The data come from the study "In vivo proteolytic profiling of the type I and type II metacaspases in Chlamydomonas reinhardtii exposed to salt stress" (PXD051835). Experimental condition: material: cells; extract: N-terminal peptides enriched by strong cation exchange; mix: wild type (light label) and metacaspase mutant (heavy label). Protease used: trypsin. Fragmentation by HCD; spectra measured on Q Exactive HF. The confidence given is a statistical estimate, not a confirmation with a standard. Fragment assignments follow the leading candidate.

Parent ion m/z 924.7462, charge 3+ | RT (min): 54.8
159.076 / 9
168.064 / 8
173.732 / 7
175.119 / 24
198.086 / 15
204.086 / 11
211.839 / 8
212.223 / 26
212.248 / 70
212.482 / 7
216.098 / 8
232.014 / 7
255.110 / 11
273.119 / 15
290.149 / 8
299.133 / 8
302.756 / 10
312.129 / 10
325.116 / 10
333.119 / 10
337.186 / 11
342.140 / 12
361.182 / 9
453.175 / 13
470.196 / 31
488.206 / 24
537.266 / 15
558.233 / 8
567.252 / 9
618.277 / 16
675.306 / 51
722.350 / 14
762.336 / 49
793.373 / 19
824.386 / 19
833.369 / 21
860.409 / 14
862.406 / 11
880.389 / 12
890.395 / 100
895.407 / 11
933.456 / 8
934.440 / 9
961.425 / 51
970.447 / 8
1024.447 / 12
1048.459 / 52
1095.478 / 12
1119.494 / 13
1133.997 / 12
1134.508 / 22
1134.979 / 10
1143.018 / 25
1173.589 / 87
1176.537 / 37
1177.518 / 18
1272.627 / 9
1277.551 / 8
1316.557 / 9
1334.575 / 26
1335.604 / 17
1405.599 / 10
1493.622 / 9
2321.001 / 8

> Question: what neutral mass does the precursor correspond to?
The m/z less the proton mass (1.00728), all multiplied by 3, is 2771.217 Da.

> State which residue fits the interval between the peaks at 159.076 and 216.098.
Peak-to-peak difference 57.022; matches glycine (G), residue mass 57.021.

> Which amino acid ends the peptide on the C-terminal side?
R (arginine).

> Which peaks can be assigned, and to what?
175.119 y_1 +R, 290.149 y_2 +D, 361.182 y_3 +A, 618.277 y_6 +GAE, 675.306 y_7 +G, 762.336 y_8 +S, 833.369 y_9 +A, 890.395 y_10 +G, 961.425 y_11 +A, 1048.459 y_12 +S, 1119.494 y_13 +A, 1176.537 y_14 +G, 1277.551 y_15 +T, 1334.575 y_16 +G, 1143.018 y_27^2, 159.076 b_2 +SA, 216.098 b_3 +G, 273.119 b_4 +G, 488.206 b_6 +SQ, 824.386 b_10, 1316.557 y_16-H2O, 1133.997 y_27-H2O^2, 1134.508 y_27-NH3^2, 198.086 b_3-H2O, 255.110 b_4-H2O, 342.140 b_5-H2O, 470.196 b_6-H2O, 567.252 b_7-H2O, 337.186 internal PPAA, 537.266 internal PPAAAE

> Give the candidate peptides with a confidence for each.
SAGGSQPPAAAEANASAGTGASAGASGGAEADR, probability 0.99